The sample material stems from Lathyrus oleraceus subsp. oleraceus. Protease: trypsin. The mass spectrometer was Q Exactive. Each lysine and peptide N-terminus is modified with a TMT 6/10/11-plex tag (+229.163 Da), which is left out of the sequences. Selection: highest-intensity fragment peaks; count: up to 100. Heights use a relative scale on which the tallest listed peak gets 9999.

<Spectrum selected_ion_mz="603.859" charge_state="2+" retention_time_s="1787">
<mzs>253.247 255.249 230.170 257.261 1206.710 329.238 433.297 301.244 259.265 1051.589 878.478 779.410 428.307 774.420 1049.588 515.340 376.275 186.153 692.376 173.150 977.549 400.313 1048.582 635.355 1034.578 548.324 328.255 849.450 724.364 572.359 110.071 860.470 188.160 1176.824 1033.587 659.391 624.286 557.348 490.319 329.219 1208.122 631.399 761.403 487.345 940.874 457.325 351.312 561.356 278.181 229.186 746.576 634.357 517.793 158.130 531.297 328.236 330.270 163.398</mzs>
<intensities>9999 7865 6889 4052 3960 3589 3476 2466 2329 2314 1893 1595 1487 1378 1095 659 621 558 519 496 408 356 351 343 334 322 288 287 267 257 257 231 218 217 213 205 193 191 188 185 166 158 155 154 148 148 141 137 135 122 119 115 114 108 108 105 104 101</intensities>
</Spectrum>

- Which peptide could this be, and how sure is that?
  VVSGSDGK
P(correct): 0.99

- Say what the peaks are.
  [(376.275, "y1"), (433.297, "y2"), (548.324, "y3"), (635.355, "y4"), (692.376, "y5"), (779.410, "y6"), (878.478, "y7"), (329.238, "b1"), (428.307, "b2"), (515.340, "b3"), (572.359, "b4"), (659.391, "b5"), (774.420, "b6"), (531.297, "y3-NH3"), (761.403, "y6-H2O"), (860.470, "y7-H2O"), (301.244, "a1"), (400.313, "a2"), (487.345, "a3"), (631.399, "a5"), (1206.710, "p"), (230.170, "tag ion")]

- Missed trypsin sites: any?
  No, none.

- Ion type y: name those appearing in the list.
  y1, y2, y3, y4, y5, y6 and y7.

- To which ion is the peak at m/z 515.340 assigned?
  m/z 515.340 is due to b3, that is, the first 3 residues (VVS), charge 1+.

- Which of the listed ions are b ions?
  b1, b2, b3, b4, b5 and b6.